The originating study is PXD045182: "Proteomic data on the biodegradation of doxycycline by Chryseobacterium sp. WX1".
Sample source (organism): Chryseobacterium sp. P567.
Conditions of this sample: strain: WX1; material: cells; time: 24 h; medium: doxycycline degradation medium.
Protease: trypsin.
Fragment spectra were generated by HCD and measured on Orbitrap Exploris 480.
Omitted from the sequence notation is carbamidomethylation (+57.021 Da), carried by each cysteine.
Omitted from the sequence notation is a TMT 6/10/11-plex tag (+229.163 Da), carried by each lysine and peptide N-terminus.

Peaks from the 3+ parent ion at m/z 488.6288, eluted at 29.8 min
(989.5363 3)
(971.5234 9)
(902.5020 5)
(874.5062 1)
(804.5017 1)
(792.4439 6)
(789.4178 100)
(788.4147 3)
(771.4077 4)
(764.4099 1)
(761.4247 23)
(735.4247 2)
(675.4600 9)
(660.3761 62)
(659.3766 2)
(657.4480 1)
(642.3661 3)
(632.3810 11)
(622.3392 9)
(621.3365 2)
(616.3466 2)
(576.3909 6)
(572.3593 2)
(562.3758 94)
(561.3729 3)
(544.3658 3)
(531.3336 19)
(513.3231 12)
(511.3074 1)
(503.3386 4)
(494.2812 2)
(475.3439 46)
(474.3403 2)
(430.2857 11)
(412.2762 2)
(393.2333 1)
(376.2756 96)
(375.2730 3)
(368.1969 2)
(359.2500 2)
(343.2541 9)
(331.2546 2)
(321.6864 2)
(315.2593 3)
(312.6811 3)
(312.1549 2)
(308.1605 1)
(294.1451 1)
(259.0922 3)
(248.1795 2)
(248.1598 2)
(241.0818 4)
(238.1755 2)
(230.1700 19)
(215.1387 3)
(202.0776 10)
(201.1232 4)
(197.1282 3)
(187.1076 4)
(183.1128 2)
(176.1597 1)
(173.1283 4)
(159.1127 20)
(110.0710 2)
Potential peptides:
  LSTEEISVK (0.99)
PTMs: only the fixed ones | Chemical formula: C59[13C]8H116N12[15N]2O21 | Calculated mass: 1462.8649 Da | Share of listed intensity explained: 88% | Backbone bonds with an ion: 8 of 8 | Observed mass: 1462.865 Da | Stretches of unproven order: none
Ion assignments:
(989.5363 3) "b7"
(971.5234 9) "b7-H2O"
(902.5020 5) "b6"
(874.5062 1) "a6"
(804.5017 1) "y5"
(792.4439 6) "?"
(789.4178 100) "b5"
(788.4147 3) "?"
(771.4077 4) "b5-H2O"
(764.4099 1) "?"
(761.4247 23) "a5"
(735.4247 2) "?"
(675.4600 9) "y4"
(660.3761 62) "b4"
(659.3766 2) "?"
(657.4480 1) "y4-H2O"
(642.3661 3) "b4-H2O"
(632.3810 11) "a4"
(622.3392 9) "?"
(621.3365 2) "?"
(616.3466 2) "?"
(576.3909 6) "?"
(572.3593 2) "?"
(562.3758 94) "y3"
(561.3729 3) "?"
(544.3658 3) "y3-H2O"
(531.3336 19) "b3"
(513.3231 12) "b3-H2O"
(511.3074 1) "?"
(503.3386 4) "a3"
(494.2812 2) "?"
(475.3439 46) "y2"
(474.3403 2) "?"
(430.2857 11) "b2"
(412.2762 2) "b2-H2O"
(393.2333 1) "?"
(376.2756 96) "y1"
(375.2730 3) "?"
(368.1969 2) "?"
(359.2500 2) "y1-NH3"
(343.2541 9) "b1"
(331.2546 2) "?"
(321.6864 2) "?"
(315.2593 3) "a1"
(312.6811 3) "?"
(312.1549 2) "?"
(308.1605 1) "?"
(294.1451 1) "?"
(259.0922 3) "internal-EE"
(248.1795 2) "?"
(248.1598 2) "?"
(241.0818 4) "internal-EE-H2O"
(238.1755 2) "y2^2"
(230.1700 19) "tag ion"
(215.1387 3) "?"
(202.0776 10) "?"
(201.1232 4) "internal-IS"
(197.1282 3) "?"
(187.1076 4) "internal-SV"
(183.1128 2) "internal-IS-H2O"
(176.1597 1) "?"
(173.1283 4) "internal-IS-CO"
(159.1127 20) "internal-SV-CO"
(110.0710 2) "?"